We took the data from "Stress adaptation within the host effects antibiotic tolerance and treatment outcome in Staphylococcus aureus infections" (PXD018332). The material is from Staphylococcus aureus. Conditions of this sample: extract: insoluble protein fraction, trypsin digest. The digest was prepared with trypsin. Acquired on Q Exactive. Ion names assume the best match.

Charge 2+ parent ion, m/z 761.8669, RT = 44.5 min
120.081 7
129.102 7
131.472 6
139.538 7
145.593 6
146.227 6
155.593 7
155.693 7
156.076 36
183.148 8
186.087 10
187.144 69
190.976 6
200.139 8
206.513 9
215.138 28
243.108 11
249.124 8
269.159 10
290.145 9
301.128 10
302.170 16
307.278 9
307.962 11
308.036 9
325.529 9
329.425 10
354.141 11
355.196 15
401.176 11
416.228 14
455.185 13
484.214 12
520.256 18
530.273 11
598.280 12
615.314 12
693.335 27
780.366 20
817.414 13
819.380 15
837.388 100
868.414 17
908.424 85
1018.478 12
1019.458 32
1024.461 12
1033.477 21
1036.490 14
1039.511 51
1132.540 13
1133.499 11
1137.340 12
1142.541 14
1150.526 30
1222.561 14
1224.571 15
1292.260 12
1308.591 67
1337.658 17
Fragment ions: y1 +H = 156.08, y2 +I = 269.16, y3 +F = 416.23, y4 +N = 530.27, y5 +Y = 693.34, y6 +S = 780.37, y7 +G = 837.39, y8 +A = 908.42, y9 +Q = 1036.49, y10 +N = 1150.53, y12 +SA = 1308.59, b2 +TI = 215.14, b3 +S = 302.17, b6 +ANQ = 615.31, y7-H2O = 819.38, y9-H2O = 1018.48, y9-NH3 = 1019.46, y10-NH3 = 1133.50, b4-H2O = 355.20, b6-NH3 = 598.28, a2 = 187.14, internal-AN = 186.09, internal-NQ = 243.11, internal-SANQ = 401.18, imm F = 120.08
Top candidate: TISANQAGSYNFIH, 99%
Calculated monoisotopic mass: 1521.7212 Da
Precursor mass error: -1.3 ppm
Explained intensity: 62%
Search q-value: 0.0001
Protein: Staphylococcal secretory antigen ssaA1 (ssaA1, Q7A2K8)
Organism: Staphylococcus aureus
Measured neutral mass: 1521.719 Da